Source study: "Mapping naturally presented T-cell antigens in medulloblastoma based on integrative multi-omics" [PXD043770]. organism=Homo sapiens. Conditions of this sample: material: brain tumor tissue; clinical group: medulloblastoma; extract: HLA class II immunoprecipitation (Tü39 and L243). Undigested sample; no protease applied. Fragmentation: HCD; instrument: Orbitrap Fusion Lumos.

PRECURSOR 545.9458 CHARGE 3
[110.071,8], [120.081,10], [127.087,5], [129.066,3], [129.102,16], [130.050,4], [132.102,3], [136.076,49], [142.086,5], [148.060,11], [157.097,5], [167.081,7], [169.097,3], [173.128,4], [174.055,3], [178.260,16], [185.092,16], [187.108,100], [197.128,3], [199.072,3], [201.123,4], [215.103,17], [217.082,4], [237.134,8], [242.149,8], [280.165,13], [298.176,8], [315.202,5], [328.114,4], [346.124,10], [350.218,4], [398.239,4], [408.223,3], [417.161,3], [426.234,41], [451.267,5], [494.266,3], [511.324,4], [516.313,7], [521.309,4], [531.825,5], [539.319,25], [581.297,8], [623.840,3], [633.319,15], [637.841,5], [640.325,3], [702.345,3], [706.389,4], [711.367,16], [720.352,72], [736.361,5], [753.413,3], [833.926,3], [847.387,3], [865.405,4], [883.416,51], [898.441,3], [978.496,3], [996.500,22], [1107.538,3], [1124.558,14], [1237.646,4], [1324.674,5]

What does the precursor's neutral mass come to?
A neutral mass of 1634.816 Da follows from (m/z − 1.00728) × 3.

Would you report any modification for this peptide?
Nope.

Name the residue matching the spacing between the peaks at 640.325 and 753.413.
The gap equals 113.088 and corresponds to leucine or isoleucine (L/I), which has a residue mass of 113.084.

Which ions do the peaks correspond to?
130.050 is y1-H2O | 136.076 is Y immonium | 148.060 is y1 | 157.097 is internal PS-CO | 167.081 is internal PS-H2O | 173.128 is internal SI-CO | 185.092 is internal PS | 187.108 is a2 | 197.128 is internal VP | 201.123 is internal SI | 215.103 is b2 | 242.149 is internal IQ | 280.165 is internal PSI-H2O | 298.176 is internal PSI | 426.234 is internal PSIQ | 494.266 is b5-H2O | 539.319 is internal PSIQI | 633.319 is y5 | 640.325 is b6 | 702.345 is y6-H2O | 711.367 is y12 2+ | 720.352 is y6 | 753.413 is b7 | 865.405 is y7-H2O | 883.416 is y7 | 978.496 is y8-H2O | 996.500 is y8 | 1107.538 is y9-NH3 | 1124.558 is y9 | 1237.646 is y10 | 1324.674 is y11

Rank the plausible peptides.
1) DVPSIQIYSSRELE - 0.99

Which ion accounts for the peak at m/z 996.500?
Identity of m/z 996.500: y8 - the last 8 residues (IYSSRELE), charge 1+.

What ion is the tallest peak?
The ion a2 accounts for m/z 187.108: the first 2 residues (DV), charge 1+, minus CO.